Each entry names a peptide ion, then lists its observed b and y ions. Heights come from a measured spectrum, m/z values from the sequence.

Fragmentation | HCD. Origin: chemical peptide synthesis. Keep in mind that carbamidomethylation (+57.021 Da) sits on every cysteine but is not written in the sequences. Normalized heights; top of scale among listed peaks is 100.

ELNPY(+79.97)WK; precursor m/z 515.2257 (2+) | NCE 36
BEGIN PEAKS
[147.113, 18] "y1"
[243.134, 14] "b2"
[333.192, 37] "y2"
[337.141, 29] "y4^2+"
[576.222, 29] "y3"
[673.275, 100] "y4"
[787.317, 16] "y5"
END PEAKS

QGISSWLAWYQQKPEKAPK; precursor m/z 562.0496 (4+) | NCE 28
BEGIN PEAKS
[147.113, 2] "y1"
[186.087, 2] "b2"
[244.166, 11] "y2"
[299.171, 2] "b3"
[315.203, 2] "y3"
[335.200, 2] "y6^2+"
[406.228, 2] "y10^3+"
[443.298, 3] "y4"
[468.254, 9] "y11^3+"
[473.235, 4] "b5"
[491.933, 9] "y12^3+"
[527.306, 8] "y9^2+"
[529.628, 3] "y13^3+"
[591.654, 3] "y14^3+"
[608.838, 45] "y10^2+"
[644.332, 2] "b16^3+"
[649.676, 4] "y16^3+"
[659.315, 19] "b6"
[669.393, 8] "y6"
[701.878, 67] "y11^2+"
[737.396, 100] "y12^2+"
[772.399, 4] "b7"
[793.938, 25] "y13^2+"
[797.488, 3] "y7"
[843.436, 4] "b8"
[886.978, 2] "y14^2+"
[925.547, 3] "y8"
[974.010, 1] "y16^2+"
[1053.605, 2] "y9"
END PEAKS

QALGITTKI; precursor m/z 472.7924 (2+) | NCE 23
BEGIN PEAKS
[132.102, 18] "y1"
[200.103, 24] "b2"
[260.197, 14] "y2"
[288.192, 2] "y5^2+"
[313.187, 15] "b3"
[316.703, 2] "y6^2+"
[361.245, 14] "y3"
[370.208, 3] "b4"
[373.245, 21] "y7^2+"
[407.245, 15] "b8^2+"
[462.292, 100] "y4"
[483.293, 3] "b5"
[575.376, 15] "y5"
[584.340, 2] "b6"
[632.398, 70] "y6"
[685.388, 3] "b7"
[745.482, 47] "y7"
[813.483, 3] "b8"
[816.519, 10] "y8"
END PEAKS

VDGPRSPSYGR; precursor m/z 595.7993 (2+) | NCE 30
BEGIN PEAKS
[175.119, 3] "y1"
[480.233, 5] "b9^2+"
[488.752, 100] "y9^2+"
[579.289, 2] "y5"
[666.321, 2] "y6"
[959.458, 2] "b9"
[1016.480, 1] "b10"
END PEAKS

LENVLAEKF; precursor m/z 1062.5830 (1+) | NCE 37
BEGIN PEAKS
[166.086, 1] "y1"
[243.134, 56] "b2"
[294.181, 21] "y2"
[357.177, 100] "b3"
[423.224, 3] "y3"
[456.245, 26] "b4"
[494.261, 6] "y4"
[569.329, 3] "b5"
[607.345, 5] "y5"
[640.366, 2] "b6"
END PEAKS

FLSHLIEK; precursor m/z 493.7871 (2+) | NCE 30
BEGIN PEAKS
[147.113, 16] "y1"
[261.160, 19] "b2"
[276.155, 9] "y2"
[320.195, 6] "y5^2+"
[348.192, 3] "b3"
[363.711, 21] "y6^2+"
[389.239, 11] "y3"
[420.253, 20] "y7^2+"
[485.251, 5] "b4"
[502.324, 15] "y4"
[598.335, 14] "b5"
[639.382, 14] "y5"
[711.419, 7] "b6"
[726.414, 100] "y6"
[839.499, 18] "y7"
END PEAKS

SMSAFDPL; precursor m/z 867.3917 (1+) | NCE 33
BEGIN PEAKS
[219.080, 76] "b2"
[229.155, 100] "y2"
[306.112, 60] "b3"
[344.182, 26] "y3"
[377.149, 33] "b4"
[524.217, 13] "b5"
[639.244, 24] "b6"
END PEAKS

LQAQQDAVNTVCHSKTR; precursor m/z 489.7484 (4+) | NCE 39
BEGIN PEAKS
[175.119, 28] "y1"
[242.150, 66] "b2"
[276.167, 14] "y2"
[313.187, 34] "b3"
[314.680, 16] "y5^2+"
[368.186, 3] "y9^3+"
[394.695, 44] "y6^2+"
[404.262, 15] "y3"
[441.246, 27] "b4"
[444.229, 26] "y7^2+"
[491.294, 56] "y4"
[494.753, 30] "y8^2+"
[551.775, 45] "y9^2+"
[569.304, 8] "b5"
[601.309, 13] "y10^2+"
[628.353, 68] "y5"
[636.828, 4] "y11^2+"
[684.331, 22] "b6"
[694.341, 3] "y12^2+"
[755.368, 6] "b7"
[788.383, 100] "y6"
[887.452, 29] "y7"
[988.499, 11] "y8"
[1102.542, 11] "y9"
END PEAKS

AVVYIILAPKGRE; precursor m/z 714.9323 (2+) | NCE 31
BEGIN PEAKS
[148.060, 2] "y1"
[171.113, 33] "b2"
[270.181, 60] "b3"
[433.245, 46] "b4"
[442.272, 9] "y8^2+"
[498.814, 16] "y9^2+"
[546.329, 34] "b5"
[580.345, 26] "y10^2+"
[586.331, 70] "y5"
[629.880, 21] "y11^2+"
[657.368, 69] "y6"
[659.413, 14] "b6"
[770.452, 87] "y7"
[772.497, 5] "b7"
[883.536, 100] "y8"
[996.620, 46] "y9"
[1159.683, 44] "y10"
[1258.752, 10] "y11"
END PEAKS

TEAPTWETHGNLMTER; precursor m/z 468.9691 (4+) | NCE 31
BEGIN PEAKS
[175.119, 24] "y1"
[231.098, 100] "b2"
[302.135, 26] "b3"
[304.162, 10] "y2"
[405.209, 23] "y3"
[479.232, 8] "y8^2+"
[500.235, 6] "b5"
[524.581, 2] "y13^3+"
[529.756, 5] "y9^2+"
[536.250, 11] "y4"
[594.277, 5] "y10^2+"
[649.334, 3] "y5"
[669.310, 7] "b12^2+"
[686.314, 3] "b6"
[687.317, 8] "y11^2+"
[734.830, 3] "b13^2+"
[737.841, 3] "y12^2+"
[785.354, 3] "b14^2+"
[786.367, 3] "y13^2+"
[820.398, 8] "y7"
[957.457, 2] "y8"
END PEAKS

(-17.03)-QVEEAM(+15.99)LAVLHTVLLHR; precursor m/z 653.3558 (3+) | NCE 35
BEGIN PEAKS
[175.119, 41] "y1"
[211.108, 63] "b2"
[269.677, 2] "y4^2+"
[340.150, 61] "b3"
[369.735, 2] "y6^2+"
[425.262, 31] "y3"
[438.264, 77] "y7^2+"
[469.193, 47] "b4"
[494.806, 38] "y8^2+"
[538.346, 55] "y4"
[540.230, 47] "b5"
[544.340, 56] "y9^2+"
[579.859, 96] "y10^2+"
[636.401, 87] "y11^2+"
[637.414, 53] "y5"
[687.265, 19] "b6"
[709.919, 62] "y12^2+"
[738.462, 100] "y6"
[745.437, 57] "y13^2+"
[800.349, 2] "b7"
[809.958, 21] "y14^2+"
[874.480, 8] "y15^2+"
[875.521, 87] "y7"
[988.605, 58] "y8"
[1087.673, 29] "y9"
[1158.711, 20] "y10"
[1271.795, 7] "y11"
END PEAKS